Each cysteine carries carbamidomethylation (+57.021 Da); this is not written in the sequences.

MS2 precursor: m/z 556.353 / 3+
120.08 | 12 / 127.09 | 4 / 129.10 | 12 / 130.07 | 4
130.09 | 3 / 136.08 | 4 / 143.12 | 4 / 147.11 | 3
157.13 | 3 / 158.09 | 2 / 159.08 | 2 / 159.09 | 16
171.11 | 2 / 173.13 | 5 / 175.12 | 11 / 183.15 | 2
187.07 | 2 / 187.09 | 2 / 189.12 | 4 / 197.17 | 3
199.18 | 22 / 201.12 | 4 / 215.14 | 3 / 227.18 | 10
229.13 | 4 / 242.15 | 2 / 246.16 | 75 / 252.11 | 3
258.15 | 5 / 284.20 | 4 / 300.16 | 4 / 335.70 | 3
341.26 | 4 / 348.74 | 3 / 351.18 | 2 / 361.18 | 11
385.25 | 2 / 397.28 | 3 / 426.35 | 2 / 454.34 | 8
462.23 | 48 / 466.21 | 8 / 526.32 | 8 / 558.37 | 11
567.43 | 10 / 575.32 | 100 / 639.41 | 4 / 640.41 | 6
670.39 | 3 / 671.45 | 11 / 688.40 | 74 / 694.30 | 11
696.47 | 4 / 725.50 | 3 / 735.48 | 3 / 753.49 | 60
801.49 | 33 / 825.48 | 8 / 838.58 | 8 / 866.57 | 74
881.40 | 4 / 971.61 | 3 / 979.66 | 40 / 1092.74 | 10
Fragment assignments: 175.12: y1 | 246.16: y2 | 361.18: y3 | 462.23: y4 | 575.32: y5 | 688.40: y6 | 801.49: y7 | 341.26: b3 | 454.34: b4 | 567.43: b5 | 696.47: b6 | 348.74: b6^2 | 753.49: b7 | 866.57: b8 | 979.66: b9 | 1092.74: b10 | 158.09: y1-NH3 | 229.13: y2-NH3 | 670.39: y6-H2O | 335.70: y6-H2O^2 | 735.48: b7-H2O | 426.35: a4 | 725.50: a7 | 838.58: a8 | 143.12: int. GI-CO | 171.11: int. GI | 187.07: int. EG | 199.18: int. II-CO | 215.14: int. LT | 227.18: int. II | 284.20: int. GIL | 300.16: int. LEG | 397.28: int. GILL
First choice: KVIILEGILLLTDAR - 99%
Formula: C77H139N19O21; Calculated mass: 1666.0393 Da; Intensity explained: 79%; Cleavages seen: 12 of 14; Precursor neutral mass: 1666.037 Da

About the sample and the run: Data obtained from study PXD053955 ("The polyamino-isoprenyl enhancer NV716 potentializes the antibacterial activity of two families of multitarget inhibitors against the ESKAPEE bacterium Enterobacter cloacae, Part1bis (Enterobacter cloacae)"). Organism: Enterobacter cloacae. Recorded for this sample: strain: ATCC 23355; material: cell lysate; extract: streptavidin enrichment of click-labelled proteins. The protease used was trypsin. MS used: Q Exactive Plus. Peaks come from MaxQuant's processed lists, in which most multiply charged fragments are given as 1+.